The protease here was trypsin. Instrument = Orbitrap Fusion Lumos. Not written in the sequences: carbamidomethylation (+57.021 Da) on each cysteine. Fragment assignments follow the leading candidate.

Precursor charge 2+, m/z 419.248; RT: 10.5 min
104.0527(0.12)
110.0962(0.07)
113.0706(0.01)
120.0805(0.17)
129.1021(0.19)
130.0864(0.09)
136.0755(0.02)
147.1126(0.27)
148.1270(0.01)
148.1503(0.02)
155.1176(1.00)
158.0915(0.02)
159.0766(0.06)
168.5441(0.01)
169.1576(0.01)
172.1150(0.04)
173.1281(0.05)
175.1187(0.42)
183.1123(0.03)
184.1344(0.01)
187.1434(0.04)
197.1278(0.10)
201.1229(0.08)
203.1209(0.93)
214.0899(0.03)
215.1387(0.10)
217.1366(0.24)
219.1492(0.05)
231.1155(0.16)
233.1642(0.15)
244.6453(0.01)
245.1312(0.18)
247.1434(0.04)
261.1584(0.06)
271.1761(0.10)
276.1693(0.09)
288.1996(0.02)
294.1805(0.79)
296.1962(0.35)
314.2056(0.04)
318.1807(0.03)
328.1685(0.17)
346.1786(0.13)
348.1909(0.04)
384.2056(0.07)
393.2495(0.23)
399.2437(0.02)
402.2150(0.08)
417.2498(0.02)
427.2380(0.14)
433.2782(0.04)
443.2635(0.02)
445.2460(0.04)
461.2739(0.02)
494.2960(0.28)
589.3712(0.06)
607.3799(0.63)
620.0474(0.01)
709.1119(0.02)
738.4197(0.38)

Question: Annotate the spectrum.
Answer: immonium M at 104.05 | immonium F at 120.08 | y1-18 at 129.10 | y1-17 at 130.09 | y1 at 147.11 | int. TV-28 at 173.13 | int. TV-18 at 183.11 | int. LT-28 at 187.14 | int. LT-18 at 197.13 | int. TV at 201.12 | a2 at 203.12 | int. LT at 215.14 | int. ML-28 at 217.14 | int. VF-28 at 219.15 | b2 at 231.12 | int. ML at 245.13 | int. VF at 247.14 | y2-18 at 276.17 | y2 at 294.18 | int. LTV-18 at 296.20 | int. LTV at 314.21 | int. MLT-18 at 328.17 | int. MLT at 346.18 | int. TVF at 348.19 | y3 at 393.25 | a4 at 417.25 | b4-18 at 427.24 | b4 at 445.25 | int. LTVF at 461.27 | y4 at 494.30 | y5-18 at 589.37 | y5 at 607.38 | y6 at 738.42

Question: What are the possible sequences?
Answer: VMLTVFK - 0.99

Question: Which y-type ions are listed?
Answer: y1, y2, y3, y4, y5 and y6.

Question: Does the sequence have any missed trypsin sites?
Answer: Zero.

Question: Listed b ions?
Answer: b2 and b4.

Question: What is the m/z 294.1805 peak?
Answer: m/z 294.1805, ion y2, the last 2 residues (FK), charge 1+.